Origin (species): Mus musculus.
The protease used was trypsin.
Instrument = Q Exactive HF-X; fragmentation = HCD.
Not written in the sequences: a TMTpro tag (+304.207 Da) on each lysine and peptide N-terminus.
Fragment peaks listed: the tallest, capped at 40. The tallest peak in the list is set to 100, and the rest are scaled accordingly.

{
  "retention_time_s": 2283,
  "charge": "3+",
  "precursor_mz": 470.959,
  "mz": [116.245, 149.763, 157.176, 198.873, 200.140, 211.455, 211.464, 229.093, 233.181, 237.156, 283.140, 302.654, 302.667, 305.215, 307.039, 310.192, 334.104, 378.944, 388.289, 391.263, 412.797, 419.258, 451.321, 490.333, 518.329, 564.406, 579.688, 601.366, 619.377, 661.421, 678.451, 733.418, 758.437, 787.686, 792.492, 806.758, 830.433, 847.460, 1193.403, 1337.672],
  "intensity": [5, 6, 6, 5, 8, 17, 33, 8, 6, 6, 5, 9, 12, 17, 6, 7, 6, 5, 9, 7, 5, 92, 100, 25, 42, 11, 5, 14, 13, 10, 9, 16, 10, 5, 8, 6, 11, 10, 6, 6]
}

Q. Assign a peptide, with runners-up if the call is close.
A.
1. NVTNNLK (confident, 99%)

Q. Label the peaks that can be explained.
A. y1 = 451.321, b1 = 419.258, b2 = 518.329, a2 = 490.333, cleaved tag = 305.215, b4 = 733.418, b3-H2O = 601.366, b3 = 619.377, y2 = 564.406, b5-NH3 = 830.433, y3-NH3 = 661.421, b5 = 847.460, y3 = 678.451, NN internal = 229.093, y4 = 792.492, a1 = 391.263

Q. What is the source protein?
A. Tropomyosin alpha-3 chain (Tpm3, P21107), residues 200 to 206; it is shared, with other genes numbering 1.

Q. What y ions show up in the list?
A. y1, y2, y3 and y4.